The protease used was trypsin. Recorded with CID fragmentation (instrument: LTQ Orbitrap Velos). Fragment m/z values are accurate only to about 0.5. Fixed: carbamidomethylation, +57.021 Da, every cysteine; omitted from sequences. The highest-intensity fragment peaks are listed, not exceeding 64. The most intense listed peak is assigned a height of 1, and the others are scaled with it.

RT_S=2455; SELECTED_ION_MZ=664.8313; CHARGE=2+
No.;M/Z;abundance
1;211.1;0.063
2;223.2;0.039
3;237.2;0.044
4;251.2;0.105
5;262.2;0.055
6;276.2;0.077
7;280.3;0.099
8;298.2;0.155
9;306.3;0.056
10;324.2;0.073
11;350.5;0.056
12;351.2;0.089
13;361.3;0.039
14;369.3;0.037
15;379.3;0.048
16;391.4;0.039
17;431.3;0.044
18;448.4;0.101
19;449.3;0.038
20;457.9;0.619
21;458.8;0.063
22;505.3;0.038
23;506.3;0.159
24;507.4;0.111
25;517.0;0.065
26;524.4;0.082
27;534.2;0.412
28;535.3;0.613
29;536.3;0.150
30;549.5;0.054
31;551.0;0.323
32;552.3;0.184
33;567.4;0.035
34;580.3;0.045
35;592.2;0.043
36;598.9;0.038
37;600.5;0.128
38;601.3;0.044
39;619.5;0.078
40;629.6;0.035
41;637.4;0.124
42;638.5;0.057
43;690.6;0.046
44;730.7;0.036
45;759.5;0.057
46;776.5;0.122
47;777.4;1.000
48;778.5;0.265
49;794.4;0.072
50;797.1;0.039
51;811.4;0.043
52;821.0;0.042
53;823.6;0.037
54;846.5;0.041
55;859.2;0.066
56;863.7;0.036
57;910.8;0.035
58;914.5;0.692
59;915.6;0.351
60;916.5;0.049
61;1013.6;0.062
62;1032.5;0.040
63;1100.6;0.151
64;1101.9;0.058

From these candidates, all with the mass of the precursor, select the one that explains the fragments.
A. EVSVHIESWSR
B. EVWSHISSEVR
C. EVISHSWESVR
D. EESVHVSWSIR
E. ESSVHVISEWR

A.

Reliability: 99%
Marked peaks:
- 777.4: y6
- 914.5: y7
- 457.9: y7++
- 535.3: y4
- 534.2: b9++ or b5-H2O
- 915.6: y7 M+1
- 551.0: y9++
- 778.5: y6 M+1
- 552.3: b5
- 298.2: b3-H2O
- 1100.6: y9
- 536.3: y4 M+1
- 600.5: y10++
- 637.4: a6
- 776.5: b7-H2O
- 448.4: y3
- 524.4: a5
- 794.4: b7
- 211.1: b2-H2O
- 1013.6: y8
- 759.5: y6-H2O
- 262.2: y2
- 431.3: y3-NH3
- 449.3: y3 M+1